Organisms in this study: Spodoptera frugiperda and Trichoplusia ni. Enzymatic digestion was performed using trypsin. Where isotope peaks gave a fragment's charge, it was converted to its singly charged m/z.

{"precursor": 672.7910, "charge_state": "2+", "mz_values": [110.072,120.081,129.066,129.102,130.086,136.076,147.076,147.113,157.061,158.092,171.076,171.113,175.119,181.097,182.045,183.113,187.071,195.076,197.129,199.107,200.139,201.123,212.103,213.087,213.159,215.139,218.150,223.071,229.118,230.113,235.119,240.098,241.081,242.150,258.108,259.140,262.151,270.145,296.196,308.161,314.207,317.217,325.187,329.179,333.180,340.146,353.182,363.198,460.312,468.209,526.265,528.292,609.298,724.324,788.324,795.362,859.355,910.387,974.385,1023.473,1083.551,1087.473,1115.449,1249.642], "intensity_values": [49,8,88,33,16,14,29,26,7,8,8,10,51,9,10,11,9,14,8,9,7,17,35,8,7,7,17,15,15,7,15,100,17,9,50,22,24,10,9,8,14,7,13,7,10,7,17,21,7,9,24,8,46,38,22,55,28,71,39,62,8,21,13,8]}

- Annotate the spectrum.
  Y immonium at 136.076, y1-NH3 at 158.092, y1 at 175.119, a2 at 230.113, b2-H2O at 240.098, b2-NH3 at 241.081, b2 at 258.108, y2 at 262.151, b3-H2O at 353.182, y3 at 363.198, b4-H2O at 468.209, y4 at 526.265, y5-CH4SO at 609.298, y6-CH4SO at 724.324, y6 at 788.324, y7-CH4SO at 795.362, y7 at 859.355, y8-CH4SO at 910.387, y8 at 974.385, y9-CH4SO at 1023.473, y9 at 1087.473

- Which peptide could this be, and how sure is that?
  EQLDADM(ox)YTSR (high)

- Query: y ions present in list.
  y1, y2, y3, y4, y6, y7, y8 and y9.